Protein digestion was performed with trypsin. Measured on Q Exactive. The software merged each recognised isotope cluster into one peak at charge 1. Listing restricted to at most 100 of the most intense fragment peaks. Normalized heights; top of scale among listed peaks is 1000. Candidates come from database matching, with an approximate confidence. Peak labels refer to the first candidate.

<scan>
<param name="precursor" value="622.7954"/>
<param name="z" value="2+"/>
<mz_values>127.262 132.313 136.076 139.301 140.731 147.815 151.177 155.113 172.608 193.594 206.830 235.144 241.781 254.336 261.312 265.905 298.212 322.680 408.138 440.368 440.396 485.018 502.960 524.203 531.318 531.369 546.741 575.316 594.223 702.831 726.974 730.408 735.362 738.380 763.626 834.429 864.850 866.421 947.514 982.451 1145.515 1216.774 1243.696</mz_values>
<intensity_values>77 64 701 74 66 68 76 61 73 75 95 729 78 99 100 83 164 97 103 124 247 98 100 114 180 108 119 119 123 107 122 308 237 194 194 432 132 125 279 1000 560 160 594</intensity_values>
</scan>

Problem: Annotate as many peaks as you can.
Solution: [(575.316, "y4"), (738.380, "y5 +Y"), (982.451, "y7 +DE"), (1145.515, "y8 +Y"), (235.144, "a2"), (408.138, "YDE internal"), (594.223, "DEYW internal"), (136.076, "immonium Y")]

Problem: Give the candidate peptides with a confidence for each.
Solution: VYDEYWLEK
Confidence in the match: 98%

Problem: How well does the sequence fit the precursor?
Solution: Referenced to the computed m/z of 622.7953, the error is +0.1 ppm.

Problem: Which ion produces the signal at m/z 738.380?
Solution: The ion at m/z 738.380 is y5, corresponding to the last 5 residues (YWLEK), charge 1+.

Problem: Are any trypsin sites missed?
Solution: Missed sites: 0.